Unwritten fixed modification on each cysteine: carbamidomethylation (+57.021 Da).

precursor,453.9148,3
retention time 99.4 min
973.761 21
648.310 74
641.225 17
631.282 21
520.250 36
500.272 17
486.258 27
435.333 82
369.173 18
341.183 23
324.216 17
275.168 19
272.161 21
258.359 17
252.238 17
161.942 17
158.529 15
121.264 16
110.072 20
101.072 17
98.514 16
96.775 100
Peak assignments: 101.072 Q immonium; 272.161 b3+; 275.168 y3+; 500.272 b5+; 520.250 y5+; 631.282 y6-NH3+; 648.310 y6+
Peptide candidates:
1. TGIIDVLQNMGAK (90%)
Mods: none
Formula: C58H102N16O19S
Theoretical neutral mass: 1358.7228 Da
Precursor error: -0.2 ppm
Cleavages seen: 5 of 12
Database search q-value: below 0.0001
From protein: 3-phosphoshikimate 1-carboxyvinyltransferase (aroA, P20691)
Taxon: Bacillus subtilis
Neutral mass: 1358.723 Da
Stretches of unproven order: T1-I3, I4-D5, V6-L7, N9-M10, G11-K13

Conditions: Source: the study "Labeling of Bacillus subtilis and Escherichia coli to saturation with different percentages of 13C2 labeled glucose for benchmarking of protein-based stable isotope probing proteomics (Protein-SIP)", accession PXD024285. The study covers Escherichia coli and Bacillus subtilis subsp. subtilis 6051-HGW. Cell pellets lysed in SDS/DTT buffer at 95 °C, FASP tryptic digestion; 400-800 ng peptides on C18 precolumn and 50 cm PepMap C18 column, 140 min gradient, Q Exactive Plus, MS1 resolution 70,000, data-dependent MS/MS. Recorded for this sample: strain: ATCC 6051; material: cells; medium: Bacillus minimal medium with glucose; treatment: glucose-2-13C labeling; dose: 0% 13C2 glucose (natural abundance). The peptides come from proteins digested with trypsin. Which instrument and fragmentation? Q Exactive Plus and HCD.